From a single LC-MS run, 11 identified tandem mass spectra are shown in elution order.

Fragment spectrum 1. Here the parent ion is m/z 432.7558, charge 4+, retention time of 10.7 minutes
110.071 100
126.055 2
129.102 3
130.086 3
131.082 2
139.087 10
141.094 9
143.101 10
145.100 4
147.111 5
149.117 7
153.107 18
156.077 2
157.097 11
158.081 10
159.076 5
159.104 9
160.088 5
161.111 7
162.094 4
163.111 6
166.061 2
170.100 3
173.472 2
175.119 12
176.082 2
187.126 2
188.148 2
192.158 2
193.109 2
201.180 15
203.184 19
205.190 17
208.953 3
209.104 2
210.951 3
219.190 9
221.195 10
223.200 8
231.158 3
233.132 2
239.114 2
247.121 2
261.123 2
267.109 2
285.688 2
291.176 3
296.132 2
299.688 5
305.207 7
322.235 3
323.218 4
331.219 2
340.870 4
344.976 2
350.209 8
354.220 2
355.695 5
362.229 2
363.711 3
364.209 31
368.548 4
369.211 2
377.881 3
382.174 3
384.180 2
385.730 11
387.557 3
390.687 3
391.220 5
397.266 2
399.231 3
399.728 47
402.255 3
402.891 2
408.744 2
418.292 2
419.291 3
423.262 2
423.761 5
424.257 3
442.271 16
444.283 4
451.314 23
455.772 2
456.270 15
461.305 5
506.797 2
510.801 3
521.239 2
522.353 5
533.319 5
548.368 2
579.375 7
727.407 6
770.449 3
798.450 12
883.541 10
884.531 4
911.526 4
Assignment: [iTRAQ8plex]-RHEAIHTGAK[iTRAQ8plex] (99%)
Assigned peaks:
imm. H	110.071
b4++	399.728
b3++	364.209
y1	451.314
b5++	456.270
b4	798.450
a5	883.541
b6+++	350.209
y3	579.375
b3	727.407
b1	461.305
b2++	299.688
b4-NH3++	391.220
b3-NH3++	355.695
y2	522.353
int. TG	159.076
b5	911.526
b2-NH3++	291.176
b1++	231.158
a4	770.449
int. HTG	296.132
int. HE	267.109
int. HT	239.114
int. TG-CO	131.082
b8+++	402.891

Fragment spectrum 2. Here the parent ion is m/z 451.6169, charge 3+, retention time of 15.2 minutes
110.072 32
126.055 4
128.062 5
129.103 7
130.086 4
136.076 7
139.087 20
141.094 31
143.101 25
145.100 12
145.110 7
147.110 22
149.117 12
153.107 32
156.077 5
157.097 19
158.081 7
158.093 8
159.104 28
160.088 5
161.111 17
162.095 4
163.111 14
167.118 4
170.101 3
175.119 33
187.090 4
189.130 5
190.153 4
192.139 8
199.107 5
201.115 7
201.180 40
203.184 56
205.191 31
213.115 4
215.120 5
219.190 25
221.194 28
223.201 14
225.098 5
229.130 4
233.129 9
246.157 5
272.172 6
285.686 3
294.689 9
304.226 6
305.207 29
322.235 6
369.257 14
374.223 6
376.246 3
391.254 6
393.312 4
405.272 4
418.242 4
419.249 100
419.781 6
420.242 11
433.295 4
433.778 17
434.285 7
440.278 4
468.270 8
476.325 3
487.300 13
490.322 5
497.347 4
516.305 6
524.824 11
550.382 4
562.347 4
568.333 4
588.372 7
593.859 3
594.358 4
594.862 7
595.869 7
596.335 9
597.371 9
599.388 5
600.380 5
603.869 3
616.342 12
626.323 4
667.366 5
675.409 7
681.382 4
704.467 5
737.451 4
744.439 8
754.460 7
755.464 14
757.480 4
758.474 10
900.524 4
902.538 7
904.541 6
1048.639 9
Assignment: [iTRAQ8plex]-K[iTRAQ8plex]ELGAAR (90%)
Assigned peaks:
y1	175.119
b2++	433.778
b1++	369.257
y5	487.300
y6	616.342
y1-NH3	158.093
b3++	490.322
y2	246.157
y2-NH3	229.130

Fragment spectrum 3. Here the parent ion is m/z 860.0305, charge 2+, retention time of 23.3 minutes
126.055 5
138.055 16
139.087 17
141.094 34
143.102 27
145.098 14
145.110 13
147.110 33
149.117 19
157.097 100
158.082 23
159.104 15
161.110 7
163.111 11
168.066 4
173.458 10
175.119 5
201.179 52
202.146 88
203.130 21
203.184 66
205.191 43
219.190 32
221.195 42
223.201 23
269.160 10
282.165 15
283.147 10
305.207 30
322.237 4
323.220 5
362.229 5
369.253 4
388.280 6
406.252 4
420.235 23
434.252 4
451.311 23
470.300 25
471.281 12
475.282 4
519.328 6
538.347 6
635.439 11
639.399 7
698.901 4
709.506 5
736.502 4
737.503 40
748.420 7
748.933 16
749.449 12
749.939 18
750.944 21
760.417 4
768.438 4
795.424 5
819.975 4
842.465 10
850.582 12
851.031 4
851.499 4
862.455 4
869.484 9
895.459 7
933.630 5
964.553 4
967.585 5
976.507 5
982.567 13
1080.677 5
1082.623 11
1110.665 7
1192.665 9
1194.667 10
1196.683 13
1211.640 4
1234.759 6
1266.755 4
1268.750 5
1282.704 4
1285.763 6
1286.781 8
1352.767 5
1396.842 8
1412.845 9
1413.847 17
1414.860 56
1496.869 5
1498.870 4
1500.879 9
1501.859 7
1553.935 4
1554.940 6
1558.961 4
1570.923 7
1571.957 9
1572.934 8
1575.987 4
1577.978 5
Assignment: [iTRAQ8plex]-K[iTRAQ8plex]LTETSK[iTRAQ8plex] (90%)
Assigned peaks:
b1	737.503
y1	451.311
y6	982.567
b2	850.582
y5	869.484
y3	639.399
y2	538.347
a1	709.506
b4	1080.677
b3-H2O	933.630
b6	1268.750
y6-H2O	964.553
y4	768.438
precursor-H2O++	851.031

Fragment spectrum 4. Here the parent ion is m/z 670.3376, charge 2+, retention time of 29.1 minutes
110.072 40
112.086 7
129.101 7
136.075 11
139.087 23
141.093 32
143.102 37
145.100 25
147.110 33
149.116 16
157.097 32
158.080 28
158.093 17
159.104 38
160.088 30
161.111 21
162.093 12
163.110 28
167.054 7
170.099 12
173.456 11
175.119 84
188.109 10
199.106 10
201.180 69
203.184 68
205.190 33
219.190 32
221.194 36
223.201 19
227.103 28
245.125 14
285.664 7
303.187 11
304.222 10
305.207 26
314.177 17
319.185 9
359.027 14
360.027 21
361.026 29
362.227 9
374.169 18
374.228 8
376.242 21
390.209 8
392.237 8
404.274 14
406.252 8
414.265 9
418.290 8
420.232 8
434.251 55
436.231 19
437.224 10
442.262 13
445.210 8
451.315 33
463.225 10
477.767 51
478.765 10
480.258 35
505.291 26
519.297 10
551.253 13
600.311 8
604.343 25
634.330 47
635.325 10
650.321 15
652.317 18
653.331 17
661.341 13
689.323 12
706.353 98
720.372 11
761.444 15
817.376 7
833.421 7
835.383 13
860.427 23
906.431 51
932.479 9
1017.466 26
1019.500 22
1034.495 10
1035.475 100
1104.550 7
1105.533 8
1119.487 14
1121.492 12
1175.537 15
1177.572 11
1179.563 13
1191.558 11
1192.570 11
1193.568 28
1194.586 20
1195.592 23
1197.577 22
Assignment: [iTRAQ8plex]-EAEPEFASR (98%)
Assigned peaks:
y6	706.353
y1	175.119
b1	434.251
y8	906.431
b3	634.330
y4	480.258
b2	505.291
b5	860.427
int. PEF	374.169
y1-NH3	158.093
y2-NH3	245.125
precursor-H2O++	661.341
y7	835.383
y6-NH3	689.323
y4-NH3	463.225
y8-NH3++	445.210
a1	406.252
y7-H2O	817.376
imm. R-NH3	112.086

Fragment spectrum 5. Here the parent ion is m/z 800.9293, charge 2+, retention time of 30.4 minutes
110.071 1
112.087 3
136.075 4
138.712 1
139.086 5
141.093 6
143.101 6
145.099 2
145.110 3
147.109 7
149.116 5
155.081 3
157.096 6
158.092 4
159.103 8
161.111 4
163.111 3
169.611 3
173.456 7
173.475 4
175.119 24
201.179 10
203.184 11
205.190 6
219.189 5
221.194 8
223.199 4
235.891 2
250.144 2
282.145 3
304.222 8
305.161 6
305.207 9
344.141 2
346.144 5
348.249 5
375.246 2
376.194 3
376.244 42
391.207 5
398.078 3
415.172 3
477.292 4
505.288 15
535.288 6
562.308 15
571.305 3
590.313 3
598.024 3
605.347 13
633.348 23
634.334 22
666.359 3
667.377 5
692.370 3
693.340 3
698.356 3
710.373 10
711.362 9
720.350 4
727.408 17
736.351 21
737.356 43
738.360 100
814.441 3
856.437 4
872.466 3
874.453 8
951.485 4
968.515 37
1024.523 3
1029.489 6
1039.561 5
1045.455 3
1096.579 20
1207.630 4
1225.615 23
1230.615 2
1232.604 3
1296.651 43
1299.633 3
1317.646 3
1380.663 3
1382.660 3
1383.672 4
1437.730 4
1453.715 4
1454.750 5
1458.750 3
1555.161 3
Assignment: [iTRAQ8plex]-AEGAPGSPPSIGTR (99%)
Assigned peaks:
b1	376.244
y10	968.515
y1	175.119
b4	633.348
y13	1225.615
y12	1096.579
y7	727.408
b2	505.288
b3	562.308
y7-NH3	710.373
b7	874.453
a1	348.249
y11	1039.561
y10-NH3	951.485
a2	477.292
y1-NH3	158.092
b7-H2O	856.437
imm. R-NH3	112.087
int. SPP	282.145
y8	814.441

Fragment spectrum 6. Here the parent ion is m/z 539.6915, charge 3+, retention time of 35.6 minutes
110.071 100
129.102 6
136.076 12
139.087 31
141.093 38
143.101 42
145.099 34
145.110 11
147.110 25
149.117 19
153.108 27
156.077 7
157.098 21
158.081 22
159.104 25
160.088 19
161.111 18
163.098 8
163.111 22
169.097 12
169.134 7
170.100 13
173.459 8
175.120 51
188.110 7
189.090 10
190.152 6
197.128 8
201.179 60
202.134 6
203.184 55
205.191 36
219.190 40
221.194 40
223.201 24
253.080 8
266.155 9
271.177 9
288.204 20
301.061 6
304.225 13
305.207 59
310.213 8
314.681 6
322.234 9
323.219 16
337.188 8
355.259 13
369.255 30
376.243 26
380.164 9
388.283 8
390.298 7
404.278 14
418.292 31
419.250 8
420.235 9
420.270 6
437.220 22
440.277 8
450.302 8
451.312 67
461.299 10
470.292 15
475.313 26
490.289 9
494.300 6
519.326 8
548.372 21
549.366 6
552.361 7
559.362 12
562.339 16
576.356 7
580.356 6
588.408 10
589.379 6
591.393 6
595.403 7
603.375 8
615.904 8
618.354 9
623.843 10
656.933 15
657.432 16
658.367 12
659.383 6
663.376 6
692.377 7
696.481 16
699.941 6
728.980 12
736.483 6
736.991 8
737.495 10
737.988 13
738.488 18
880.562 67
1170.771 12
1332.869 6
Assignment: [iTRAQ8plex]-K[iTRAQ8plex]PSPVLVLR (90%)
Assigned peaks:
y8	880.562
y1	175.120
b1++	369.255
y2	288.204
b7-NH3++ isotope	657.432
y6	696.481
b7-NH3++	656.933
b5++	559.362
b3++	461.299
y2-NH3	271.177
b6++	615.904

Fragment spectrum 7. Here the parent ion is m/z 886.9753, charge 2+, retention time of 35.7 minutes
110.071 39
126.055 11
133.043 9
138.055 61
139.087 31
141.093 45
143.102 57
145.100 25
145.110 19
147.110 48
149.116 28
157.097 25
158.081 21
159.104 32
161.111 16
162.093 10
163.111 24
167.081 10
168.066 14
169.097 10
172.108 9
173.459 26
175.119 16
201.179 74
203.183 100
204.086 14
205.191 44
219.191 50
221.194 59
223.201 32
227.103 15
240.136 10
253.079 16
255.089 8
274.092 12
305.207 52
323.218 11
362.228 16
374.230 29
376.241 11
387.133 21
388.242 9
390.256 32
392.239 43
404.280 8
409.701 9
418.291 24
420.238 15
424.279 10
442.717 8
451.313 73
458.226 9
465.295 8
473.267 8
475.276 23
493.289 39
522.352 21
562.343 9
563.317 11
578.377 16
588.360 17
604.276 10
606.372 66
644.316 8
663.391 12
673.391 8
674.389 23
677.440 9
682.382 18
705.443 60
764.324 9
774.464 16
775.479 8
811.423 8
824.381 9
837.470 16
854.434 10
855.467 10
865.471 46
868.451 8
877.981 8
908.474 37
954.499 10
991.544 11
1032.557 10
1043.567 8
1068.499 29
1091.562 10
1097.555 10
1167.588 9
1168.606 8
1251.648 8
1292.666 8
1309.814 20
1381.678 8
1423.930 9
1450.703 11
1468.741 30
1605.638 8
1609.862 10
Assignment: [iTRAQ8plex]-STLVC[Carbamidomethyl]PEC[Carbamidomethyl]AK[iTRAQ8plex] (99%)
Assigned peaks:
y1	451.313
b3	606.372
b4	705.443
b5	865.471
b1	392.239
b2	493.289
y5	908.474
y6	1068.499
b2-H2O	475.276
y2	522.352
int. C[Carbamidomethyl]PE	387.133
y3	682.382
b3-H2O	588.360
a3	578.377
a5	837.470
b7	1091.562
imm. C(cam)	133.043
a2	465.295
y4	811.423

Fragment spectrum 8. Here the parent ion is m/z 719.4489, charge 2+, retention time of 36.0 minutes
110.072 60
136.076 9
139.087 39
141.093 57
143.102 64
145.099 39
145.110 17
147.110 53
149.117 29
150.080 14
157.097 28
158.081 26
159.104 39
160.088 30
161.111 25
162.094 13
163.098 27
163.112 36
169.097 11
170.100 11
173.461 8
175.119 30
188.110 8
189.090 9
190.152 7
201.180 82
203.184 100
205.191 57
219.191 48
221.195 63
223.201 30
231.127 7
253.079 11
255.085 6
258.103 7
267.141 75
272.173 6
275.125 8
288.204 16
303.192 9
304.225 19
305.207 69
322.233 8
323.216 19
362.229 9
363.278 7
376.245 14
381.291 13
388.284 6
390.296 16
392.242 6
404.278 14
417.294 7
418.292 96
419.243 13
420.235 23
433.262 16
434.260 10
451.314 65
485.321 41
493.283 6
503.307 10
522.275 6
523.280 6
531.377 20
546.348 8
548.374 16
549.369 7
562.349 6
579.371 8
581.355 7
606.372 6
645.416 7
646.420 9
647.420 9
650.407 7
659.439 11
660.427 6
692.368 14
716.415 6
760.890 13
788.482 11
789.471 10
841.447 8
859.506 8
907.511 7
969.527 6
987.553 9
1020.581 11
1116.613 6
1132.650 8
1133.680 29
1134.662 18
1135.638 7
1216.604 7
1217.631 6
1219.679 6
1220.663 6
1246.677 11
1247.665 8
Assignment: [iTRAQ8plex]-LIQEAQK[iTRAQ8plex] (90%)
Assigned peaks:
b1	418.292
whole tag	305.207
y1	451.314
b2	531.377
a1	390.296
b3	659.439
b4	788.482
y6	1020.581
b6	987.553
y2	579.371
b5	859.506
y3	650.407
y5	907.511
y2-NH3	562.349

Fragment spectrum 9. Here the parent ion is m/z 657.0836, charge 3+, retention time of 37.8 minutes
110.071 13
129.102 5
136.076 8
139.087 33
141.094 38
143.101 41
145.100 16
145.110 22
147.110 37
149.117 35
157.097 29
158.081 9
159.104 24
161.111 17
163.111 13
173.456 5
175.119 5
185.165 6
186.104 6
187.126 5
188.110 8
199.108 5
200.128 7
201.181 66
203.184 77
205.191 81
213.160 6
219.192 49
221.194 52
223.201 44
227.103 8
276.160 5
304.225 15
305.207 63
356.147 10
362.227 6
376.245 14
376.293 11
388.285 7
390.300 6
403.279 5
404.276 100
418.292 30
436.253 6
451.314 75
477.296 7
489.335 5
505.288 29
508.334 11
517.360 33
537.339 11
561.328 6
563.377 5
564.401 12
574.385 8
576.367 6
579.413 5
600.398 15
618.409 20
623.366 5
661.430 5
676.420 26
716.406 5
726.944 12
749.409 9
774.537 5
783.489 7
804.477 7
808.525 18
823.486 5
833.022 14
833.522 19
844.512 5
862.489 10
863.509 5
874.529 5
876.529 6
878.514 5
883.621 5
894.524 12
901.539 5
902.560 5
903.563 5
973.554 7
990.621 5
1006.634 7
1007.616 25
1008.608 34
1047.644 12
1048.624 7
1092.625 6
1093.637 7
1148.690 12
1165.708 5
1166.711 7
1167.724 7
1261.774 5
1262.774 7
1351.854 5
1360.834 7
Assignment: [iTRAQ8plex]-VITPEEIK[iTRAQ8plex]K[iTRAQ8plex] (99%)
Assigned peaks:
b1	404.276
y1	451.314
b2	517.360
y6++	676.420
b3	618.409
b3-H2O	600.398
y7++	726.944
a1	376.293
b6	973.554
y8++	783.489
y6	1351.854
y2	883.621
y4++	563.377
b5	844.512

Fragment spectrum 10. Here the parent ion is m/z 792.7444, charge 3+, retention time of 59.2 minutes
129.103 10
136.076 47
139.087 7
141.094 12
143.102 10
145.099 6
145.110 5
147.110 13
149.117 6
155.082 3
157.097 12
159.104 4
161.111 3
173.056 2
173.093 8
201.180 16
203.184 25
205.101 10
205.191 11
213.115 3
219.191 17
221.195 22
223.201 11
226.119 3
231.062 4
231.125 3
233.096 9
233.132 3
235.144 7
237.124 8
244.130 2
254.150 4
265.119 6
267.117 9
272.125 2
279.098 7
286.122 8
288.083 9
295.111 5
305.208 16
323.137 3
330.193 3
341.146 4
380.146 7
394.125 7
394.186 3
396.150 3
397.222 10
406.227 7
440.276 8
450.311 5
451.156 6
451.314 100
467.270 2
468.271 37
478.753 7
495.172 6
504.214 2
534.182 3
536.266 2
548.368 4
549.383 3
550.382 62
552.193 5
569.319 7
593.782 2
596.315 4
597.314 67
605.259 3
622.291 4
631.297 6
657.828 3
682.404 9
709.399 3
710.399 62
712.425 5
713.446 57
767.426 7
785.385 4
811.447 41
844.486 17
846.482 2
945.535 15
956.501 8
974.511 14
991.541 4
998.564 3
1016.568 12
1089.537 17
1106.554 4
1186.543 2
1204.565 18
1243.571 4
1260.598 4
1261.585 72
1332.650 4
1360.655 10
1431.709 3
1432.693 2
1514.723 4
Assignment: [iTRAQ8plex]-YEITYDDGVATMYVK[iTRAQ8plex] (99%)
Assigned peaks:
y1	451.314
b8	1261.585
b2	597.314
b3	710.399
y2	550.382
y3	713.446
imm. Y	136.076
b4	811.447
b1	468.271
b7	1204.565
y4	844.486
b6	1089.537
y5	945.535
b5	974.511
int. GV	157.097
y6	1016.568
int. GV-CO	129.103
int. TM-CO	205.101
b9	1360.655
int. MY-CO	267.117
int. DDG	288.083
int. TM	233.096
a3	682.404
int. TY-CO	237.124
b5-H2O	956.501
a1	440.276
int. AT	173.093
int. TYD	380.146
int. YDD	394.125
a2	569.319
int. YD	279.098
int. TY	265.119
int. TYDD	495.172
int. MY	295.111
int. DD	231.062
b11-H2O	1514.723
b8-H2O	1243.571
a9	1332.650
y6-H2O	998.564
int. AT-H2O	155.082
int. DG	173.056
int. DGV	272.125
b7-H2O	1186.543

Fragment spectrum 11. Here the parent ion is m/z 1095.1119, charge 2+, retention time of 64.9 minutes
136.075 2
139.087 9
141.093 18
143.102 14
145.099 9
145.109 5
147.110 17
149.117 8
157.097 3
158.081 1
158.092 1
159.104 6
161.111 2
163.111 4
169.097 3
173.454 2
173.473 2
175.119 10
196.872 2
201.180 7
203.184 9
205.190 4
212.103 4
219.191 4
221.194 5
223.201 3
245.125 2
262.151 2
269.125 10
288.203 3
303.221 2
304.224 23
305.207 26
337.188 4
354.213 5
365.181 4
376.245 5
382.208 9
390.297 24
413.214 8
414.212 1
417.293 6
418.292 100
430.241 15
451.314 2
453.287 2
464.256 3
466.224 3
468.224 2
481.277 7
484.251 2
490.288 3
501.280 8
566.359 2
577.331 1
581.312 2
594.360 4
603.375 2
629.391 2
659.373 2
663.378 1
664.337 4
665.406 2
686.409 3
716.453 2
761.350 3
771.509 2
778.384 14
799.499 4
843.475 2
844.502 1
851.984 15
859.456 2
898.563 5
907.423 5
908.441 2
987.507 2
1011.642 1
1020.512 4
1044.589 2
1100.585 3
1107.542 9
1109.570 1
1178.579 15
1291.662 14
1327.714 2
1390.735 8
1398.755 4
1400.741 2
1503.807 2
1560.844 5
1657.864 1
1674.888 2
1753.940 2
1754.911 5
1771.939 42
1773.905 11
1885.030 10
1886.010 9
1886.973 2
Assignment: [iTRAQ8plex]-LPNGLVIASLENYAPASR (99%)
Assigned peaks:
b1	418.292
y17	1771.939
a1	390.297
y4	430.241
y11	1178.579
y7	778.384
y12	1291.662
y1	175.119
int. PNG	269.125
y10	1107.542
int. PNGL	382.208
y13	1390.735
y4-NH3	413.214
y5	501.280
int. PNGLV	481.277
y8	907.423
y17-NH3	1754.911
b6	898.563
y15	1560.844
b5	799.499
y6	664.337
y9	1020.512
int. PN	212.103
int. PNGLVI	594.360
int. AP	169.097
y7-NH3	761.350
b4	686.409
y14	1503.807
y17-H2O	1753.940
b3	629.391
y5-NH3	484.251
y16	1674.888
imm. Y	136.075
y2-NH3	245.125
y2	262.151
b7	1011.642
y16-NH3	1657.864
y1-NH3	158.092

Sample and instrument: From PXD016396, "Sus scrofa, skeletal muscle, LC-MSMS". Organism(s): Sus scrofa domesticus. Muscle lysed in SDS/urea buffer with PMSF, reduced with TCEP, alkylated with iodoacetamide, trypsin digested, iTRAQ 8-plex labelled, pooled and fractionated; nano-LC-MS/MS on an Orbitrap instrument. Sample conditions: run type: fraction series; strain: Duroc x Landrace x Large White crossbred; material: longissimus dorsi skeletal muscle; multiplexed diets: control (1.31% lysine), lysine deficiency (0.83% lysine), lysine rescue, pooled reference; fraction: 12. For digestion, trypsin was used. Precursors were fragmented using HCD; instrument: Orbitrap Fusion.